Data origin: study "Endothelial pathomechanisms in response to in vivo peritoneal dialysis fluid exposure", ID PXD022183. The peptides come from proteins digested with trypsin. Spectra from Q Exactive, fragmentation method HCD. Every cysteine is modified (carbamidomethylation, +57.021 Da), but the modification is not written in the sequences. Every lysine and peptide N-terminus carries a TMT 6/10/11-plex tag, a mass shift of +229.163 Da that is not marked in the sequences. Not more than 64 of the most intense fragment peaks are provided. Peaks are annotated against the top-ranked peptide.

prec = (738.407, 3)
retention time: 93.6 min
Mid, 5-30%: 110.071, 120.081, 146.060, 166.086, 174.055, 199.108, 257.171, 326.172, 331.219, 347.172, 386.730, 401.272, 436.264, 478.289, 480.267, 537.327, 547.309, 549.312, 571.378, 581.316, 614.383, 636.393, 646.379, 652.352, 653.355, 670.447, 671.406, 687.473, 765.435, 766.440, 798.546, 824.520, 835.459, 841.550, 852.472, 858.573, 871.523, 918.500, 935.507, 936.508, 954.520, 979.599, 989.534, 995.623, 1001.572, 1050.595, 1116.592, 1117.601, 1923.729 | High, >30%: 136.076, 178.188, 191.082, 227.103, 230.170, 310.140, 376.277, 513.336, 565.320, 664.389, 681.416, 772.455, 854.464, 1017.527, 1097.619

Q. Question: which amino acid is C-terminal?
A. K = lysine.

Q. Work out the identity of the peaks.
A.
- imm. H, 110.071
- imm. F, 120.081
- imm. Y, 136.076
- internal-PE-CO, 199.108
- internal-PE, 227.103
- intact tag, 230.170
- y2(2+), 257.171
- internal-VPE, 326.172
- b1, 331.219
- y1, 376.277
- y5(2+), 386.730
- y6(2+), 436.264
- b2, 478.289
- y2, 513.336
- a3, 537.327
- b3-H2O, 547.309
- y8(2+), 549.312
- b3, 565.320
- y3, 614.383
- a4, 636.393
- b4-H2O, 646.379
- b4, 664.389
- y4, 671.406
- y5, 772.455
- b5, 854.464
- y6, 871.523
- a6, 989.534
- b6, 1017.527
- y8, 1097.619
- b7, 1116.592
- b7+i, 1117.601

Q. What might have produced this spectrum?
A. TFSVW[Trp->Kynurenin]YVPEVTGTHK 0.90